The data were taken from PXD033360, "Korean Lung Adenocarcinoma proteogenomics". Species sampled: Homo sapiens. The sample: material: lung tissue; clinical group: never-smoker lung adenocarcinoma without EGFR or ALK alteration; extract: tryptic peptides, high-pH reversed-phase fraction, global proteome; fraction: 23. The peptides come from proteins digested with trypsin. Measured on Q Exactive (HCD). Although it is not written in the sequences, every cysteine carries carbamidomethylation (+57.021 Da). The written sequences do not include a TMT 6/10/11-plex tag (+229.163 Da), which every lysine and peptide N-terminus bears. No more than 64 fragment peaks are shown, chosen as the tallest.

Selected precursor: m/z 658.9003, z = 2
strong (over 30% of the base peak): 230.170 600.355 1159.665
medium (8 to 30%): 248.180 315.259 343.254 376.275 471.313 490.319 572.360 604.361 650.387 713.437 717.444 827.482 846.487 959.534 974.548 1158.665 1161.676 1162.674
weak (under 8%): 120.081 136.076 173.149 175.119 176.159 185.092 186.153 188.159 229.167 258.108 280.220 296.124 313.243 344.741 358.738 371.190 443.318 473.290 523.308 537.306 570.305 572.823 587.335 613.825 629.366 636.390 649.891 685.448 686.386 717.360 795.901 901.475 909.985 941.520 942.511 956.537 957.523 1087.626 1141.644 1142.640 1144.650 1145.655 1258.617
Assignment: IQEINNK
How sure: 0.99
Elemental formula: C52[13C]8H103N13[15N]2O17
Calculated monoisotopic mass: 1315.7865 Da
Mass error: -0.4 ppm
Cleavages seen: 6 of 6
Protein match: Laminin subunit alpha-4 (LAMA4, Q16363)
Residues: 395-401
Protein's organism: Homo sapiens
Neutral mass: 1315.786 Da
Order not shown by the fragments: none
Fragment matches:
m/z 230.170: intact tag
m/z 600.355: b3
m/z 343.254: b1
m/z 315.259: a1
m/z 604.361: y3
m/z 376.275: y1
m/z 974.548: y6
m/z 471.313: b2
m/z 717.444: y4
m/z 846.487: y5
m/z 490.319: y2
m/z 713.437: b4
m/z 827.482: b5
m/z 650.387: parent-NH3^2+
m/z 572.360: a3
m/z 957.523: y6-NH3
m/z 941.520: b6
m/z 443.318: a2
m/z 587.335: y3-NH3
m/z 258.108: internal QE
m/z 473.290: y2-NH3
m/z 685.448: a4
m/z 649.891: parent-H2O^2+
m/z 371.190: internal QEI
m/z 956.537: y6-H2O